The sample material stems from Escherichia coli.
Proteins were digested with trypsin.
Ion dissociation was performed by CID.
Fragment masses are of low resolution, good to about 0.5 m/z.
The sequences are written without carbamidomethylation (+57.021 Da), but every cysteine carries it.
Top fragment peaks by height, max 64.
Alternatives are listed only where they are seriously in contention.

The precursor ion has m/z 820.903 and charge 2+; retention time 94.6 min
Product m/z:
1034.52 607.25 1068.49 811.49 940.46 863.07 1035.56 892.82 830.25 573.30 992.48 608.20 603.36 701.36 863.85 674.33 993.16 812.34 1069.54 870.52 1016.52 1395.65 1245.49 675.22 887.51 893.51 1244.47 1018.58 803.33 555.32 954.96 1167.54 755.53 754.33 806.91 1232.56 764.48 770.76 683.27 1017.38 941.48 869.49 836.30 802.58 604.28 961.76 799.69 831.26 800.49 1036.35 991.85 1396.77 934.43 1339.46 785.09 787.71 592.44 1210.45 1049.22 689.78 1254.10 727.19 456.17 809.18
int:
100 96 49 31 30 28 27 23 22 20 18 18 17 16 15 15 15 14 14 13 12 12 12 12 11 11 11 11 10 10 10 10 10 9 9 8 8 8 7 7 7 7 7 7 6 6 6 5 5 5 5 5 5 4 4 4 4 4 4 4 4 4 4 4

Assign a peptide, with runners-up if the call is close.
TLCVVQEGFPTYGGL 99%

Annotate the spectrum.
456.17 → b4-18
555.32 → b5-18
573.30 → b5
607.25 → y6
608.20 → y6 isotope
683.27 → b6-18
701.36 → b6
754.33 → y7
811.49 → y8
812.34 → y8 isotope
869.49 → b8-18
887.51 → b8
940.46 → y9
941.48 → y9 isotope
1016.52 → b9-18
1034.52 → b9
1035.56 → b9 isotope
1068.49 → y10
1069.54 → y10 isotope
1167.54 → y11
1232.56 → b11
1395.65 → b12
1396.77 → b12 isotope

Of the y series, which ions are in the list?
y6, y7, y8, y9, y10 and y11.

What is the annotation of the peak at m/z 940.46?
The identity of the m/z 940.46 peak is y9: the last 9 residues (EGFPTYGGL), charge 1+.

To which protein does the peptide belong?
Tryptophanase (tnaA, Q8XB34), residues 296 to 310.

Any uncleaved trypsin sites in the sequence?
None were missed.